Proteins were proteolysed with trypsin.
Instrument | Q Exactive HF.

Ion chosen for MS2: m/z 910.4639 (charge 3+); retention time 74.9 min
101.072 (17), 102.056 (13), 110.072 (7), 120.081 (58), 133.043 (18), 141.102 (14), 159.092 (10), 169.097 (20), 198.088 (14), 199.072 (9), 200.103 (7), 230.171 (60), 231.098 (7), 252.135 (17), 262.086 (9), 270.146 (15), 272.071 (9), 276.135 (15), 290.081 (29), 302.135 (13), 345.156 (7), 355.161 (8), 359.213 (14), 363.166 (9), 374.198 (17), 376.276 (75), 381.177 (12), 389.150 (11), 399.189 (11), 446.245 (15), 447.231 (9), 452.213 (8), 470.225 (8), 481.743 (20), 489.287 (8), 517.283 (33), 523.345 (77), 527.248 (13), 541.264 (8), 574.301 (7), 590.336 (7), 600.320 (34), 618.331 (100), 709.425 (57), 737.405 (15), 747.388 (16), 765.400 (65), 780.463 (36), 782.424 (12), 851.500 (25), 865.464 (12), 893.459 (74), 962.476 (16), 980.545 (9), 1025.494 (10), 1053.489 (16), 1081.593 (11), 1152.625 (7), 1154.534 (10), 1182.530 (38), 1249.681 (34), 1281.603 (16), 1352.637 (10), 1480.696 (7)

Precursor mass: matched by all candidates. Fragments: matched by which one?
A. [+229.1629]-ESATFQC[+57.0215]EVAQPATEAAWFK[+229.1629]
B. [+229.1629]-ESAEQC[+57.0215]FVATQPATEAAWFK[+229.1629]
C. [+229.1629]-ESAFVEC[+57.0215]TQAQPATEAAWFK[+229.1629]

A = [+229.1629]-ESATFQC[+57.0215]EVAQPATEAAWFK[+229.1629]. Counting the matched b and y ions gives 20 for A, 14 for B and 15 for C.

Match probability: 99%
Peak identities:
Q immonium: 101.072
E immonium: 102.056
F immonium: 120.081
C(cam) immonium: 133.043
internal PA-CO: 141.102
W immonium: 159.092
internal PA: 169.097
internal AQ: 200.103
whole tag: 230.171
internal TE: 231.098
internal PAT-H2O: 252.135
internal C[+57.0215]E-CO: 262.086
internal PAT: 270.146
internal C[+57.0215]E-H2O: 272.071
internal FQ: 276.135
internal C[+57.0215]E: 290.081
internal ATE: 302.135
b1: 359.213
y1: 376.276
internal C[+57.0215]EV: 389.150
internal PATE: 399.189
b2: 446.245
internal PATEA: 470.225
a3: 489.287
b3: 517.283
y2: 523.345
internal PATEAA: 541.264
a4: 590.336
b4-H2O: 600.320
b4: 618.331
y3: 709.425
a5: 737.405
b5-H2O: 747.388
b5: 765.400
y4: 780.463
y5: 851.500
a6: 865.464
b6: 893.459
y6: 980.545
a7: 1025.494
b7: 1053.489
y7: 1081.593
y8: 1152.625
a8: 1154.534
b8: 1182.530
y9: 1249.681
b9: 1281.603
b10: 1352.637
b11: 1480.696